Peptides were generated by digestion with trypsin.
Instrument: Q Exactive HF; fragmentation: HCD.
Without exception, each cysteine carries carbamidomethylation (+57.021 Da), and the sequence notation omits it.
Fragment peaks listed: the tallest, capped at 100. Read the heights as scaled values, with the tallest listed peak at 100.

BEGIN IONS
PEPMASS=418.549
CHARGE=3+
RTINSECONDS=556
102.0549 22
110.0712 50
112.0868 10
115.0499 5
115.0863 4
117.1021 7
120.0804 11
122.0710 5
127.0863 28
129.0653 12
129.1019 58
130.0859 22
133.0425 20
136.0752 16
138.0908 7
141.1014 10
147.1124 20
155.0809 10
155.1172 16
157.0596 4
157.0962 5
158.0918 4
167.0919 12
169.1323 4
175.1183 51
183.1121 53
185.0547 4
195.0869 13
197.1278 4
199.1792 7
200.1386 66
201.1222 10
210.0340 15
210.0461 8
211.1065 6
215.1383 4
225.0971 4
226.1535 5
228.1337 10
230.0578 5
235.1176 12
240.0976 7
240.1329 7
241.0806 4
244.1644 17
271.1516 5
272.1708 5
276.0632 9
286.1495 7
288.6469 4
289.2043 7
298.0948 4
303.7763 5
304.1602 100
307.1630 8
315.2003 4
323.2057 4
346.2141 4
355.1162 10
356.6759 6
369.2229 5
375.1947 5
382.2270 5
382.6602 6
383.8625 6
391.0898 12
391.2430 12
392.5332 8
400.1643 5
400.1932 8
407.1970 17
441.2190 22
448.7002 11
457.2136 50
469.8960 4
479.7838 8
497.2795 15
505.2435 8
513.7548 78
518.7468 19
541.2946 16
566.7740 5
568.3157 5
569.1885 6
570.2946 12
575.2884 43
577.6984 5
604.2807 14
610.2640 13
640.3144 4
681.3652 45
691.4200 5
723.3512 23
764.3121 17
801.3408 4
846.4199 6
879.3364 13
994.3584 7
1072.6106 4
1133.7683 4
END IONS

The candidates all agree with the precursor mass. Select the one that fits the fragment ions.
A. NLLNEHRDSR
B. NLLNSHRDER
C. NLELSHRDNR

(B)
Number of matched b and y ions: 6 for A, 9 for B and 4 for C.

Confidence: 0.99
Identified fragments:
y1 175.1183
y2 304.1602
y4 575.2884
y5^2 356.6759
y6^2 400.1932
y7^2 457.2136
y8^2 513.7548
y9^2 570.2946
b2 228.1337
y1-NH3 158.0918
y2-H2O 286.1495
y7-NH3^2 448.7002
y8-NH3^2 505.2435
b2-NH3 211.1065
b3-H2O 323.2057
a2 200.1386
imm(E) 102.0549
imm(H) 110.0712
imm(R-NH3) 112.0868